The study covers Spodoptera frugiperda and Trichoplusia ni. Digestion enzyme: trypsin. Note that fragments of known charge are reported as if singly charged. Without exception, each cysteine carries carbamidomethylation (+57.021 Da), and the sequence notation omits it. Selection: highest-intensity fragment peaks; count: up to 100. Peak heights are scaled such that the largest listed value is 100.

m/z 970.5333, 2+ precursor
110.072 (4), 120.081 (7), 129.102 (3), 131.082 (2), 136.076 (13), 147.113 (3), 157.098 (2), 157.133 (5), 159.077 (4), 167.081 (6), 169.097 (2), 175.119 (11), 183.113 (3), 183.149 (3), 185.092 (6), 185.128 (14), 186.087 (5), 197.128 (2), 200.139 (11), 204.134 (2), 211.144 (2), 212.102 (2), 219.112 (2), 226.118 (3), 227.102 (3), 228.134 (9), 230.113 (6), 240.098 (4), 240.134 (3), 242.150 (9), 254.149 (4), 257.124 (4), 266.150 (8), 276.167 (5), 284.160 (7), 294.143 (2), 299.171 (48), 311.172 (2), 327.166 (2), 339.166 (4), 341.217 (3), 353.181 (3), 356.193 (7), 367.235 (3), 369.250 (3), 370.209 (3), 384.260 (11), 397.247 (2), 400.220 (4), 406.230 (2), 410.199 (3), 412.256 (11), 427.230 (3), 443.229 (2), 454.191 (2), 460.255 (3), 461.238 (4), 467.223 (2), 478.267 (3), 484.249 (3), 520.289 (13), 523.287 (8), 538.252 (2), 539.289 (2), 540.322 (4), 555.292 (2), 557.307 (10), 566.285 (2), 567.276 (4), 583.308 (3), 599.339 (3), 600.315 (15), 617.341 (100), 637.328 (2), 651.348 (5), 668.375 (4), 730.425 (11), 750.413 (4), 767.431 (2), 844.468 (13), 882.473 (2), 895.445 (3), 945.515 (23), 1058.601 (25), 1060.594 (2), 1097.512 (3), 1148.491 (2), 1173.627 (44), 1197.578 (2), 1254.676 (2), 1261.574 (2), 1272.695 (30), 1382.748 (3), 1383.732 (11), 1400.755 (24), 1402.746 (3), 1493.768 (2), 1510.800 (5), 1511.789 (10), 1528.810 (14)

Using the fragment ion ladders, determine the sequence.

Given a precursor m/z of 970.5333 and a charge of 2+, the neutral mass equals 1939.052 Da.

y series, read from the C-terminus, beginning at water plus a proton (19.018):
y1 175.119: +156.101 = R
y2 276.167: +101.048 = T
y4 520.289: +244.122 = perhaps F + P, or L/I + M (order unknown)
y5 617.341: +97.052 = P
y6 730.425: +113.084 = L/I
y7 844.468: +114.043 = N
y8 945.515: +101.047 = T
y9 1058.601: +113.086 = L/I
y10 1173.627: +115.026 = D
y11 1272.695: +99.068 = V
y12 1400.755: +128.060 = Q
y13 1528.810: +128.055 = Q
Difference between MH+ and the last y ion: 411.25 = a gap, left open

Series: b; read from: N-terminus; start: a proton (1.007):
b2 185.128: +184.121 = perhaps A + L/I (order unknown)
b3 299.171: +114.043 = N
b4 412.256: +113.085 = L/I
b6 668.375: +256.119 = possibly Q + Q
b8 882.473: +214.098 = perhaps D + V (order unknown)

Result: [184.121 Da]NLQQVDLTNLP[244.122 Da]TR, incomplete where a mass is shown. Mass does not tell L from I, so L stands for either.

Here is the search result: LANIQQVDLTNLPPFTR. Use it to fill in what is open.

LA accounts for the 184.121 gap (calc. 184.121).
PF accounts for the 244.122 gap (calc. 244.121).
Calculated mass 1939.053 Da; observed 1939.052 Da.

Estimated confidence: almost certain
What each peak is:
mz,ion
120.081,imm. F
157.133,a2
175.119,y1
183.149,LP-CO internal
185.128,b2
186.087,AN internal
200.139,NI-CO internal
211.144,LP internal
228.134,NI internal
242.150,IQ internal
257.124,QQ internal
276.167,y2
299.171,b3
356.193,NIQ internal
370.209,IQQ internal
384.260,a4
412.256,b4
427.230,ANIQ internal
443.229,PPFT internal
484.249,NIQQ internal
520.289,y4
523.287,b5-NH3
600.315,y5-NH3
617.341,y5
651.348,b6-NH3
668.375,b6
730.425,y6
750.413,b7-NH3
844.468,y7
882.473,b8
945.515,y8
1058.601,y9
1173.627,y10
1254.676,y11-H2O
1272.695,y11
1382.748,y12-H2O
1383.732,y12-NH3
1400.755,y12
1510.800,y13-H2O
1511.789,y13-NH3
1528.810,y13